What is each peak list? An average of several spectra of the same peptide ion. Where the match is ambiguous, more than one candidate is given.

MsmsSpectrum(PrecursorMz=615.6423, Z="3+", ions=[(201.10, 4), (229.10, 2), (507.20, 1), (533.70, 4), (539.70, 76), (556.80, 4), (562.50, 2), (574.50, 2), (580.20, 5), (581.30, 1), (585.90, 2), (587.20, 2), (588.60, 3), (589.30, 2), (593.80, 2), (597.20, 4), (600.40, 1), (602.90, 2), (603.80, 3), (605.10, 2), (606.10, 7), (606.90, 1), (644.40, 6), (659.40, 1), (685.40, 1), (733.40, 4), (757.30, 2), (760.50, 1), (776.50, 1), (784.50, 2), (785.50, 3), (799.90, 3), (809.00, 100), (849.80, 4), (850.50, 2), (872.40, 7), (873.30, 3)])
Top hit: DIPSDEKDLVEQSIEK
Certainty: very high, 99%
Calculated monoisotopic mass: 1843.9051 Da | Explained intensity: 70% | Cleavages seen: 2 of 15 | Protein: Bifunctional purine biosynthesis protein ade10 (ade10, O74928) | Protein positions: 76-91 | Taxon: Schizosaccharomyces pombe
Peaks accounted for: 809.00 (y14^2) | 539.70 (y14^3) | 733.40 (y6) | 556.80 (b10^2) | 201.10 (a2) | 585.90 (y10-18^2) | 229.10 (b2)

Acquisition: The sample under study is from Schizosaccharomyces pombe. Precursors were fragmented using CID. Low-resolution MS/MS; allow 0.5 m/z on fragment masses.